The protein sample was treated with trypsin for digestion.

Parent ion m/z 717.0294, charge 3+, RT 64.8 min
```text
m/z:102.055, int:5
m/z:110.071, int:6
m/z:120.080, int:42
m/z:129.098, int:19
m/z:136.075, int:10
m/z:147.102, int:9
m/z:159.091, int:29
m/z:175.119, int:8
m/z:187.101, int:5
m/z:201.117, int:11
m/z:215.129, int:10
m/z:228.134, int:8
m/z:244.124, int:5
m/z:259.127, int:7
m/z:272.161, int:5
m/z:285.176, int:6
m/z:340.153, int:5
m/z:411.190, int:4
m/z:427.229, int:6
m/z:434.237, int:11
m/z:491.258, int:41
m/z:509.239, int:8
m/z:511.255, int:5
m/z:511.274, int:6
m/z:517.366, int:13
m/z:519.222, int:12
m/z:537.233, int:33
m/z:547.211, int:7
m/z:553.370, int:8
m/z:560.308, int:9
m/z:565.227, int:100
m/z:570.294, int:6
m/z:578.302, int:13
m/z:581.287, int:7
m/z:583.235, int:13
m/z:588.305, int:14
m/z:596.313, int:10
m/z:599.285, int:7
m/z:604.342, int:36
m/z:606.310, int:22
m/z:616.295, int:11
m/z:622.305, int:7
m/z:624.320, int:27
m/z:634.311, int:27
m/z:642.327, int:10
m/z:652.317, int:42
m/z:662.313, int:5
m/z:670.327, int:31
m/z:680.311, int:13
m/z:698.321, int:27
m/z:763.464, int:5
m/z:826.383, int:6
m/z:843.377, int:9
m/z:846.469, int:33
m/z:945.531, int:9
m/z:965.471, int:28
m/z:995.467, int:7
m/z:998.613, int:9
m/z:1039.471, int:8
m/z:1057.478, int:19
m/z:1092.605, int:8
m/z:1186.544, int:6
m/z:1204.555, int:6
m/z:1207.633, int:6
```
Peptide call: QANLTAEDVDFVEIIGGTTR
Confidence: 0.99
PTMs: none | Calculated monoisotopic mass: 2148.0699 Da | Precursor mass error: -1.6 ppm | Neutral mass: 2148.066 Da | Order not fixed by the main ion series: Q1-L4, T5-D8, E13-I14, G17-T19
Peak annotations: 175.119 -> y1 | 434.237 -> y4 | 491.258 -> y5 | 604.342 -> y6 | 846.469 -> y8 | 945.531 -> y9 | 1092.605 -> y10 | 1207.633 -> y11 | 427.229 -> b4 | 843.377 -> b8 | 1057.478 -> b10 | 1204.555 -> b11 | 511.255 -> b5-NH3 | 1039.471 -> b10-H2O | 1186.544 -> b11-H2O | 228.134 -> int(IGG) | 102.055 -> Imm-E | 120.080 -> Imm-F